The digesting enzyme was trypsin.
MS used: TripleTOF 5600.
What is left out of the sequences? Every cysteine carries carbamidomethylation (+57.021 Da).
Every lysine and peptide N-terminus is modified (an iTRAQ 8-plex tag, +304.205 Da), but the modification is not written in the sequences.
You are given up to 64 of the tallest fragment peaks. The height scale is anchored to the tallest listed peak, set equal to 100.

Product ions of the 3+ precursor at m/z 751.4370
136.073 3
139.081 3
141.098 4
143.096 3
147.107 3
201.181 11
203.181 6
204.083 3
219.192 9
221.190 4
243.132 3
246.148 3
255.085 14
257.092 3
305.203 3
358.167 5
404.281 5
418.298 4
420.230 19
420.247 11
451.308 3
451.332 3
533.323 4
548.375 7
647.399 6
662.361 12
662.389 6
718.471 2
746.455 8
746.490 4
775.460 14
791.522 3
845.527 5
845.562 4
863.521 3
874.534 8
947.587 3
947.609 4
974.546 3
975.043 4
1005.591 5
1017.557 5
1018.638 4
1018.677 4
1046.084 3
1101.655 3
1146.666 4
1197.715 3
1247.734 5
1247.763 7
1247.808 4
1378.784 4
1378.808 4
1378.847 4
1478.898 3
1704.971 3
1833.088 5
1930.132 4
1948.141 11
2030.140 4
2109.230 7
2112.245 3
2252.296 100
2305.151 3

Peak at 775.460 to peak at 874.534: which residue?
The gap is 99.074, which matches valine (V), residue mass 99.068.

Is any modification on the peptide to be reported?
No, none.

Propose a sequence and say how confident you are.
DIELVMTQAGVSRPK
Posterior probability: 99%
Other possibilities: none in contention

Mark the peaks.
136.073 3 unknown
139.081 3 unknown
141.098 4 unknown
143.096 3 unknown
147.107 3 unknown
201.181 11 unknown
203.181 6 unknown
204.083 3 unknown
219.192 9 unknown
221.190 4 unknown
243.132 3 unknown
246.148 3 unknown
255.085 14 unknown
257.092 3 unknown
305.203 3 unknown
358.167 5 unknown
404.281 5 unknown
418.298 4 unknown
420.230 19 unknown
420.247 11 b1
451.308 3 unknown
451.332 3 unknown
533.323 4 b2
548.375 7 y2
647.399 6 unknown
662.361 12 b3
662.389 6 unknown
718.471 2 unknown
746.455 8 unknown
746.490 4 unknown
775.460 14 b4
791.522 3 y4
845.527 5 unknown
845.562 4 unknown
863.521 3 unknown
874.534 8 b5
947.587 3 y6
947.609 4 unknown
974.546 3 unknown
975.043 4 unknown
1005.591 5 unknown
1017.557 5 unknown
1018.638 4 y7
1018.677 4 unknown
1046.084 3 unknown
1101.655 3 unknown
1146.666 4 unknown
1197.715 3 unknown
1247.734 5 y9
1247.763 7 unknown
1247.808 4 unknown
1378.784 4 y10
1378.808 4 unknown
1378.847 4 unknown
1478.898 3 unknown
1704.971 3 unknown
1833.088 5 y14
1930.132 4 unknown
1948.141 11 unknown
2030.140 4 unknown
2109.230 7 unknown
2112.245 3 unknown
2252.296 100 precursor
2305.151 3 unknown

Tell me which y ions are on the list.
y2, y4, y6, y7, y9, y10 and y14.

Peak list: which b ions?
b1, b2, b3, b4 and b5.